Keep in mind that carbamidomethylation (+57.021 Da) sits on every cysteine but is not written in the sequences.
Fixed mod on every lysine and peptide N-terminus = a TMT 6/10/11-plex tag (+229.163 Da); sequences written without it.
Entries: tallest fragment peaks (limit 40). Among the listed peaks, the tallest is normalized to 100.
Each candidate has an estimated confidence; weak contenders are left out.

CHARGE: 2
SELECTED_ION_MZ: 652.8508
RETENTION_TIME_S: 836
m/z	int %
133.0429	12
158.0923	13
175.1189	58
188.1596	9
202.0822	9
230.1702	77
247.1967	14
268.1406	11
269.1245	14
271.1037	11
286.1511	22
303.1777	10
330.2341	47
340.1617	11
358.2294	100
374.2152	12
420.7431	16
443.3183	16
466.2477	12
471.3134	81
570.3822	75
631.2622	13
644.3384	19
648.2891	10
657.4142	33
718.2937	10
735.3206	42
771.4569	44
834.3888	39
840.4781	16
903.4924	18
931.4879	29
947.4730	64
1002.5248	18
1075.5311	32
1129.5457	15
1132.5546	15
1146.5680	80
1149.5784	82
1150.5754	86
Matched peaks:
y(1)	175.1189
y(2)	303.1777
y(3)	374.2152
y(5)	648.2891
y(6)	735.3206
y(7)	834.3888
y(8)	947.4730
b(1)	358.2294
b(2)	471.3134
b(3)	570.3822
b(4)	657.4142
b(5)	771.4569
b(6)	931.4879
b(7)	1002.5248
y(1)-NH3	158.0923
y(2)-NH3	286.1511
y(5)-NH3	631.2622
y(6)-NH3	718.2937
a(1)	330.2341
a(2)	443.3183
a(6)	903.4924
prec-NH3^2	644.3384
int. SN	202.0822
Imm-C(cam)	133.0429
whole tag	230.1702
Putative peptide: QLVSNCAQR
Est. probability: 99%
Mods: only the fixed ones
Elemental formula: C50[13C]4H94N17[15N]O17S
Monoisotopic mass: 1303.6870 Da
Precursor error: +0.1 ppm
Intensity explained: 67%
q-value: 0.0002
Neutral mass: 1303.687 Da
Residues the ladder does not order: none

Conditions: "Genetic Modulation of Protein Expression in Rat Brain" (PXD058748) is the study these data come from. The sample originates from Rattus norvegicus. The sample: material: whole brain. The proteins underwent trypsin digestion. Instrument: Orbitrap Fusion, HCD.